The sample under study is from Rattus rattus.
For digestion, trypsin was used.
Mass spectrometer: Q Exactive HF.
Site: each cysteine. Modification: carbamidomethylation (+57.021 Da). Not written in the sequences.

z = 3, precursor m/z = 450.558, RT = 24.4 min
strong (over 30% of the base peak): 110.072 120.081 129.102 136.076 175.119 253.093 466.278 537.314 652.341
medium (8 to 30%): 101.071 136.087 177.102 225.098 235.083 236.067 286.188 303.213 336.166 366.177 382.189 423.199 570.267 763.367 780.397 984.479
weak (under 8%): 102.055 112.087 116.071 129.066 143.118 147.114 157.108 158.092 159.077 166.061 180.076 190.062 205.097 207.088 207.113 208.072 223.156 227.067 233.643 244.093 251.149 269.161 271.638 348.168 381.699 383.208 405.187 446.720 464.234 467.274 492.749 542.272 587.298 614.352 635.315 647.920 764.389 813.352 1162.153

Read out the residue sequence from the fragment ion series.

A precursor at m/z 450.558 with charge 3+ means a neutral mass of 1348.652 Da.

y series, C-terminal end first, starting from the mass of water plus a proton (19.018):
y1 175.119: +156.101 = R
y2 303.213: +128.094 = K
y3 466.278: +163.065 = Y
y4 537.314: +71.036 = A
y5 652.341: +115.027 = D
y6 780.397: +128.056 = Q
Delta (MH+ - last y): 569.26 = a stretch of undetermined residues

b ions: N-terminus first, starting mass one proton (1.007):
b2 253.093: +252.086 = tentatively D + H, order unknown
b3 366.177: +113.084 = L/I
b4 423.199: +57.022 = G
b5 570.267: +147.068 = F
b7 813.352: +243.085 = tentatively D + Q, or E + N, or G + W, order unknown

So far the sequence reads [252.086 Da]LGFQDAYKR, with masses in place of the unread parts. Read L as L or I.

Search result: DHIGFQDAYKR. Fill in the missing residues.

DH accounts for the 252.086 gap (calc. 252.086).
The peptide's calculated mass is 1348.652 Da.

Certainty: 99%
Annotated peaks:
imm. Q 101.071
imm. H 110.072
imm. R-NH3 112.087
imm. F 120.081
imm. Y 136.076
y(1)-H2O 157.108
y(1)-NH3 158.092
y(1) 175.119
int GF-CO 177.102
int GF 205.097
int HI-CO 223.156
a(2) 225.098
y(3)^2 233.643
b(2)-H2O 235.083
int QD 244.093
int HI 251.149
b(2) 253.093
y(4)^2 269.161
y(2)-NH3 286.188
y(2) 303.213
b(3)-H2O 348.168
b(3) 366.177
y(6)-H2O^2 381.699
y(6)-NH3^2 382.189
b(4)-H2O 405.187
b(4) 423.199
y(7)^2 464.234
y(3) 466.278
y(8)^2 492.749
y(4) 537.314
a(5) 542.272
b(5) 570.267
y(5)-NH3 635.315
y(5) 652.341
y(6)-NH3 763.367
y(6) 780.397
b(7) 813.352